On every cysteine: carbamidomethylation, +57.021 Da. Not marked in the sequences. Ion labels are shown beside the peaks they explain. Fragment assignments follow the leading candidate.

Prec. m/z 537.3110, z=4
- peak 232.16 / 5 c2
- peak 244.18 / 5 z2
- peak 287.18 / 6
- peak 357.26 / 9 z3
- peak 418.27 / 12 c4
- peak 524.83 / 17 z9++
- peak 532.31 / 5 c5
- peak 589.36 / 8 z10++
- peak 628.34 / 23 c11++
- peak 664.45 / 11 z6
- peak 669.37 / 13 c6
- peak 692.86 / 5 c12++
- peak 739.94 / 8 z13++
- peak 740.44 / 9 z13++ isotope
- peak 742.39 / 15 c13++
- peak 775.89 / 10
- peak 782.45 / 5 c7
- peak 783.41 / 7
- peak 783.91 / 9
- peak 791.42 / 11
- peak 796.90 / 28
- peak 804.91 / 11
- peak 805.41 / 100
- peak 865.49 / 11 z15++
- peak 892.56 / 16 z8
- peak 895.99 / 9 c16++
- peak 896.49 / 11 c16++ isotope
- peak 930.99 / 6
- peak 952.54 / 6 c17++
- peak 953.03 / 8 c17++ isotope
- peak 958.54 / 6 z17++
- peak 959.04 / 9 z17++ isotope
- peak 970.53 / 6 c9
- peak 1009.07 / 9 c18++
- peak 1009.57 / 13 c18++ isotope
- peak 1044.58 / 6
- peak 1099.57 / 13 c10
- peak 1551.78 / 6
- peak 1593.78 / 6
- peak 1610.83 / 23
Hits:
1. TLSVNHLTSEREVLPPLLK	0.99
Formula: C96H164N26O29 | Monoisotopic mass: 2145.2158 Da | Error: -0.4 ppm | Explained intensity: 54% | Bonds covered: 13 of 18 | Source protein: Potassium channel subfamily K member 2 (Kcnk2, P97438) | Position in protein: 383-401 | Species: Mus musculus | Neutral mass: 2145.215 Da | Stretches of unproven order: T1-L2, S3-V4, T8-S9, L14-P16

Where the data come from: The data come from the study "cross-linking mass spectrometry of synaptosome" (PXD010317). Origin (species): Mus musculus. Experimental condition: run type: fraction series; strain: C57BL/6; material: hippocampus; extract: synaptosome fraction; treatment: DSSO cross-linking; fraction: SCX fraction 17. The digest was prepared with trypsin. How were the spectra acquired? On LTQ Orbitrap Elite, using ETD.